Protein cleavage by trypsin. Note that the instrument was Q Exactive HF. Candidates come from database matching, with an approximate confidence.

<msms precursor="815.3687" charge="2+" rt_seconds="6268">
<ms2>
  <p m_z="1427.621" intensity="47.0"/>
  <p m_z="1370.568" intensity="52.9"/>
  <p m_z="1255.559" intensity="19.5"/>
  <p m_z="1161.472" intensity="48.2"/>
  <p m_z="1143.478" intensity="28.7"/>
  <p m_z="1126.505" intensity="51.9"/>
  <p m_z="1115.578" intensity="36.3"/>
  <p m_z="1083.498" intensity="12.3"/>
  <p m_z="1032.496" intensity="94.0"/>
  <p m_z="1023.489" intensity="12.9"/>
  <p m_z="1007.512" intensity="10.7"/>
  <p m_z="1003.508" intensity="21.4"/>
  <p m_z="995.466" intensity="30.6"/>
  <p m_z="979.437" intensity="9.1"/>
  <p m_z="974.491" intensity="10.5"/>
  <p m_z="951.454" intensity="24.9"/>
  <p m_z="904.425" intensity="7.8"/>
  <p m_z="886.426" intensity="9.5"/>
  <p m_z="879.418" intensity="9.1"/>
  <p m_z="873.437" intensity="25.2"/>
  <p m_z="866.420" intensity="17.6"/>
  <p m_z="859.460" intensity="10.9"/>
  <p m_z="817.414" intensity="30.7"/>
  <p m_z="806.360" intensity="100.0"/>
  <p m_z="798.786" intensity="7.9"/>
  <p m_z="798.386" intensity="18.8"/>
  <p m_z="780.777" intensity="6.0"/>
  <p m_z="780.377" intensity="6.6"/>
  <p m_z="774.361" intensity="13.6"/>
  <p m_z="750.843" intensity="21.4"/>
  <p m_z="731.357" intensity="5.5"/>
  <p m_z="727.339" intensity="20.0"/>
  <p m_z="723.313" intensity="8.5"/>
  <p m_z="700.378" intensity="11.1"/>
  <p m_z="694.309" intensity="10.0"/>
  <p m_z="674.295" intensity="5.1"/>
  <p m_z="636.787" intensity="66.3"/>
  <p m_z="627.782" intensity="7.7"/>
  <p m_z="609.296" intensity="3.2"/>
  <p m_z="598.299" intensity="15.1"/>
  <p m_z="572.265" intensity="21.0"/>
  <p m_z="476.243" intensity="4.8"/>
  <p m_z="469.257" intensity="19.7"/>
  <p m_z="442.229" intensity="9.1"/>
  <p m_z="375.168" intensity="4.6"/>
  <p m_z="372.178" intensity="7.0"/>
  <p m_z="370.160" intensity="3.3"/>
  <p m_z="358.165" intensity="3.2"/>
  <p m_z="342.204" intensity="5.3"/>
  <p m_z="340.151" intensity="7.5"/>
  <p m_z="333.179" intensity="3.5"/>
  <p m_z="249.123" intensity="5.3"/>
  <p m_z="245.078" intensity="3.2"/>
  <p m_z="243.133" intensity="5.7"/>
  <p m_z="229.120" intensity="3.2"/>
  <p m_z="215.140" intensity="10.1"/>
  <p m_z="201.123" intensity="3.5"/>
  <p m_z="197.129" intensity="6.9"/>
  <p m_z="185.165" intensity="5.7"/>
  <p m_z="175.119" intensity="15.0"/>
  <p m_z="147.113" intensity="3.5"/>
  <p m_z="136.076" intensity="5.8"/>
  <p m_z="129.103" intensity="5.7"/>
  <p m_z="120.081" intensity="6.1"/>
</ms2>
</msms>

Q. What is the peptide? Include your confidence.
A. ELDEMEREEFFR
Estimated probability: 0.99
Other candidates: none

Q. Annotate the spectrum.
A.
ion	m/z
y1+	175.119
y3+	469.257
y4+	598.299
y5+	727.339
y6++	442.229
y8++	572.265
y9++	636.787
y10++	694.309
y11++	750.843
b2+	243.133
b3+	358.165
b9+	1161.472
y6-NH3+	866.420
y7-NH3+	995.466
y8-NH3+	1126.505
y9-NH3+	1255.559
y9-H2O++	627.782
y10-NH3+	1370.568
b3-H2O+	340.151
b9-H2O+	1143.478
a2+	215.140
p-H2O++	806.360
LD-CO internal	201.123
LD internal	229.120
DE internal	245.078
immonium F	120.081

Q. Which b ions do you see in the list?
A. b2, b3 and b9.

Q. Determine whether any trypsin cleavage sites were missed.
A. Missed cleavages: 1; C-terminal to R7.

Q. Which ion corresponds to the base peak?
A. Peak m/z 806.360 -> p-H2O++: the whole peptide after loss of water.

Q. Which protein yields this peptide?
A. V-type ATPase, D subunit protein (BN1205_088690, B9Q1M4, Toxoplasma gondii), residues 189 to 200.